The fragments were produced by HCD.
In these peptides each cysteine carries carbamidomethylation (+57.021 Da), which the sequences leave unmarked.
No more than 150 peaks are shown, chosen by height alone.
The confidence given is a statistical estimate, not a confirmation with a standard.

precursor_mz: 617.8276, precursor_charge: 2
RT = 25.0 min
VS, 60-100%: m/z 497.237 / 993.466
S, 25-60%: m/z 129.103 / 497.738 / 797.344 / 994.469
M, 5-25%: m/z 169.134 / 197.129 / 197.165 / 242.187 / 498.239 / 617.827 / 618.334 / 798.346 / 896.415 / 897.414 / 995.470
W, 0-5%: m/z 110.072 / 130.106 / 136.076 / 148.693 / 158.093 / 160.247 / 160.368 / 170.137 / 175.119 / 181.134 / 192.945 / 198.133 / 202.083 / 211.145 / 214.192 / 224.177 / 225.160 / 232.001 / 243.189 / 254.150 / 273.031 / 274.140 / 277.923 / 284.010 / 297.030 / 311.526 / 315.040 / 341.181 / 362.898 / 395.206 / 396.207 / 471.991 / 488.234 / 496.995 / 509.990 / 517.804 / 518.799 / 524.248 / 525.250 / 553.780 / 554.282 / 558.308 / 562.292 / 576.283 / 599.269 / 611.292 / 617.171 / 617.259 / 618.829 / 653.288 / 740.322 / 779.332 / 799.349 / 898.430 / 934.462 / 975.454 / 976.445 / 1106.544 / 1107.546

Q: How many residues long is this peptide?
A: 11 residues in total.

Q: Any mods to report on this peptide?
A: No, there is none to report.

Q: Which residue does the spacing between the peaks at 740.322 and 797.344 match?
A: The residue matching the gap of 57.022 is glycine (G), residue mass 57.021.

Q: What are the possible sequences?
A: KIPVGSEEGYR
Conf.: 99%

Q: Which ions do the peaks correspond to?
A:
imm Y 136.076
y1-NH3 158.093
int. PV-CO 169.134
int. PV-CO iso1 170.137
y1 175.119
int. PV 197.129
int. PV iso1 198.133
int. IP 211.145
a2 214.192
b2-H2O 224.177
b2-NH3 225.160
b2 242.187
b2 iso1 243.189
int. PVG 254.150
int. PVGS 341.181
y3 395.206
y3 iso1 396.207
y9-H2O(2+) 488.234
y9(2+) 497.237
y9(2+) iso1 497.738
y9(2+) iso2 498.239
y4 524.248
y4 iso1 525.250
y10(2+) 553.780
y10(2+) iso1 554.282
int. PVGSEE 599.269
prec(2+) 617.827
prec(2+) iso1 618.334
prec(2+) iso2 618.829
y5 653.288
y6 740.322
y7-H2O 779.332
y7 797.344
y7 iso1 798.346
y7 iso2 799.349
y8 896.415
y8 iso1 897.414
y9-H2O 975.454
y9-NH3 976.445
y9 993.466
y9 iso1 994.469
y9 iso2 995.470
y10 1106.544
y10 iso1 1107.546

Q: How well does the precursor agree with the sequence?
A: +4.3 ppm, based on a calculated m/z of 617.8250.

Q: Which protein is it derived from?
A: Cobalamin binding intrinsic factor (CBLIF, P27352), residues 186 to 196.